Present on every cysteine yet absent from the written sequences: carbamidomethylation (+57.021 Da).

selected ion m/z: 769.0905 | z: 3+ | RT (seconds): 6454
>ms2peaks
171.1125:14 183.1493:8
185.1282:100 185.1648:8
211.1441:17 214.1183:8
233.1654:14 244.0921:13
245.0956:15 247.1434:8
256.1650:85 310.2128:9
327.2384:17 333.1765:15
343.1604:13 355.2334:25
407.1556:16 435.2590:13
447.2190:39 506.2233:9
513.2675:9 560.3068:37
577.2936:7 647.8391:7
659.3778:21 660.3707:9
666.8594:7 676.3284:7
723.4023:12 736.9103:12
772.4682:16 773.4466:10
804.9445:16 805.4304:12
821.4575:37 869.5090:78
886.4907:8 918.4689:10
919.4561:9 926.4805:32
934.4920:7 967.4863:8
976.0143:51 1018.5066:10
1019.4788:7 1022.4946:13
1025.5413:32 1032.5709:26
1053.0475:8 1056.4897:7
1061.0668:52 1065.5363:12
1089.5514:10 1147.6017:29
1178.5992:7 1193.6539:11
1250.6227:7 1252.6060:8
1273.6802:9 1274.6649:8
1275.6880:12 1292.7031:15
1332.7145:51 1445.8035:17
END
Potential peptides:
1. ALAVVNEYLGKDYPLVINGEK	90%
Molecular formula: C106H169N25O32 | Matched intensity: 73% | Stretches of unproven order: A1-L2, N6-E7, P14-L15, G19-K21
What each peak is: 185.1282 (b2+); 256.1650 (b3+); 869.5090 (y8+); 1061.0668 (y19++); 1332.7145 (y12+); 976.0143 (y17++); 447.2190 (y4+); 560.3068 (y5+); 926.4805 (y16++); 1025.5413 (y18++); 1147.6017 (y10+); 1032.5709 (y9+); 355.2334 (b4+); 659.3778 (y6+); 327.2384 (a4+); 211.1441 (int. PL); 1445.8035 (y13+); 804.9445 (y14++); 407.1556 (int. NEY); 333.1765 (y3+); 171.1125 (int. AV); 343.1604 (int. VNE); 435.2590 (y8++); 244.0921 (int. NE); 1275.6880 (y11+); 723.4023 (y13++); 1273.6802 (b12+); 310.2128 (int. PLV); 506.2233 (int. VNEY); 967.4863 (y17-NH3++); 214.1183 (int. VN); 183.1493 (int. PL-CO); 666.8594 (y12++)

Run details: The sample was sourced from Bacillus atrophaeus ATCC 9372. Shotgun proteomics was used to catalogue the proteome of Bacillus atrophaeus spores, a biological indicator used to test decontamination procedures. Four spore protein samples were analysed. Proteolytic enzyme: trypsin. Acquired on Q Exactive HF.